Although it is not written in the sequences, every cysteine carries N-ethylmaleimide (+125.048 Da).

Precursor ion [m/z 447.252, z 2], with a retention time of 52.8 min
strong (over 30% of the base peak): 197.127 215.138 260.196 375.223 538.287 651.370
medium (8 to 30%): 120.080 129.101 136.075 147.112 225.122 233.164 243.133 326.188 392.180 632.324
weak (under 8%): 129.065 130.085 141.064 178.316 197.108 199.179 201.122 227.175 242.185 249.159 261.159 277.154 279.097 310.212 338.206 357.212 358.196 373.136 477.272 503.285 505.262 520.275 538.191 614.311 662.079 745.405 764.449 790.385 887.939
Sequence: ELIYDLK
Estimated confidence: very high
Molecular formula: C42H68N8O13
Monoisotopic mass: 892.4906 Da
Intensity explained: 80%
Backbone bonds with an ion: 6 of 6
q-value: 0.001
Residues whose order the peaks leave open: none
Labelled peaks:
147.112: y1
260.196: y2
375.223: y3
538.287: y4
651.370: y5
326.188: y5^2+
764.449: y6
243.133: b2
129.101: y1-18
130.085: y1-17
242.185: y2-18
357.212: y3-18
358.196: y3-17
520.275: y4-18
225.122: b2-18
338.206: b3-18
215.138: a2
199.179: LI-28 internal
227.175: LI internal
249.159: IY-28 internal
277.154: IY internal
279.097: YD internal
392.180: IYD internal
505.262: LIYD internal
136.075: Imm-Y

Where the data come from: The study covers Yarrowia lipolytica and Rhodotorula toruloides. Sample conditions: strain: IFO0880; material: cells; method: label-free data-dependent acquisition, Orbitrap Fusion Lumos. Enzyme used for proteolysis: trypsin. Precursors were fragmented using HCD.